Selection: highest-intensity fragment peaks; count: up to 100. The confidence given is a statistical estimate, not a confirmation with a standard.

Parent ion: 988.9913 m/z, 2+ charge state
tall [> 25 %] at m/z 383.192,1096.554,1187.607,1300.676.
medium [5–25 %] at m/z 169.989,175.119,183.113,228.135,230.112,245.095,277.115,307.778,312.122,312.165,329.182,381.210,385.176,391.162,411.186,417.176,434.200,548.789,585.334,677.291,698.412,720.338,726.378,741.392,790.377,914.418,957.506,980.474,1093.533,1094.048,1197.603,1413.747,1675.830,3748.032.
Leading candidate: M[Oxidation]PGFDIIPYNDLPALER (0.80); alternatively MP[Oxidation]GFDIIPYNDLPALER (0.10)
The site of the modification is ambiguous.
Protein match: Ornithine aminotransferase, mitochondrial (OAT, P04181) | Residues: 201-217 | Protein's organism: Homo sapiens
Peak labels, assuming the first: y10 (1187.607), y11 (1300.676), y6 (698.412), b7 (790.377), b6 (677.291), y5 (585.334), internal-PGFD (417.176), b7-CH4SO (726.378), precursor-NH3++ (980.474), y12 (1413.747), b2 (245.095), y1 (175.119)

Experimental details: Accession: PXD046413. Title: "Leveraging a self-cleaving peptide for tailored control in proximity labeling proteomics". This sample is of Homo sapiens origin. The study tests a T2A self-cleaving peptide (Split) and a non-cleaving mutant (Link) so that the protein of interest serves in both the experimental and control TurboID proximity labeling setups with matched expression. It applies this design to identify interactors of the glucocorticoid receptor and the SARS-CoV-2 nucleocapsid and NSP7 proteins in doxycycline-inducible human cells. Conditions of this sample: material: cells; extract: streptavidin pull-down of biotinylated proteins. Proteolysis: trypsin. Instrument of acquisition: Q Exactive HF. Fragment m/z values are singly charged equivalents where a charge could be assigned, and as recorded otherwise.